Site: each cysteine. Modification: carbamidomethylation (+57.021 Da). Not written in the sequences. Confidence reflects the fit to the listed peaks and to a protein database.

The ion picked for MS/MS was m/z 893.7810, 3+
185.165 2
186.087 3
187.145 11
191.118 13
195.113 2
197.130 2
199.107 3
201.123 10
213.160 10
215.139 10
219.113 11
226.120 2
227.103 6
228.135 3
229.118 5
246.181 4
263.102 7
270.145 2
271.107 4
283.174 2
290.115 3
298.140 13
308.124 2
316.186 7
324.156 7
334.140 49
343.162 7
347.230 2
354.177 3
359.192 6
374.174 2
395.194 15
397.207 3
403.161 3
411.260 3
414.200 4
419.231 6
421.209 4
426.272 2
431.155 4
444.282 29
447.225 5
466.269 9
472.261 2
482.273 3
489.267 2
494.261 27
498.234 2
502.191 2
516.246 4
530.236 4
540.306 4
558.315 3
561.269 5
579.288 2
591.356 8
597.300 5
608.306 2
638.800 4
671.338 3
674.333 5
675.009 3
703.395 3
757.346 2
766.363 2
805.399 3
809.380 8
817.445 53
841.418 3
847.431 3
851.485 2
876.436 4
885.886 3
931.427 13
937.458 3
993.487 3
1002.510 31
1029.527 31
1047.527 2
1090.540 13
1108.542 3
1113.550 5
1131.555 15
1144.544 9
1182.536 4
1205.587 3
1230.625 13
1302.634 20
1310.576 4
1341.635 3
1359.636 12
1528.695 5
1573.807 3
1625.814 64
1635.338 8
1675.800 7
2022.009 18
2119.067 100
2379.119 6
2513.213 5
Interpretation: AFDLNPPEAVPQQKDPDPEFPTVK [0.99]
Elemental formula: C122H183N29O39; Calculated mass: 2678.3228 Da; Precursor error: -0.6 ppm; Bonds covered: 13 of 23; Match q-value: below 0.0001; Taxon: Rattus norvegicus; Residues the ladder does not order: A1-F2, P7-V10, P11-K14, P16-D17, P18-E19, V23-K24
Labelled peaks: a2 191.12, internal PP 195.11, internal VP 197.13, internal PT 199.11, internal TV 201.12, b2 219.11, internal PQ 226.12, internal PE 227.10, internal LN 228.14, internal DL 229.12, y2 246.18, internal FD 263.10, internal PEA 298.14, internal PPE 324.16, b3 334.14, internal DLN 343.16, y3 347.23, internal PQQ 354.18, internal PEF 374.17, internal PPEA 395.19, internal PEAV 397.21, a4 419.23, y4-H2O 426.27, y4 444.28, b4 447.23, internal PQQK 482.27, internal PPEAV 494.26, b5 561.27, y5 591.36, internal PQQKD 597.30, internal PEFPTV 671.34, y7 817.45, y18-H2O++ 1002.51, y9 1029.53, y20-NH3++ 1108.54, y10 1144.54, y14 1625.81, y18 2022.01, y19 2119.07

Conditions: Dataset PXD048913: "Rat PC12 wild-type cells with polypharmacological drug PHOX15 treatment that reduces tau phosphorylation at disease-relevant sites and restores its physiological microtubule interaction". The sample originates from Rattus norvegicus. Proteolysis was carried out with trypsin. MS/MS acquired on Q Exactive.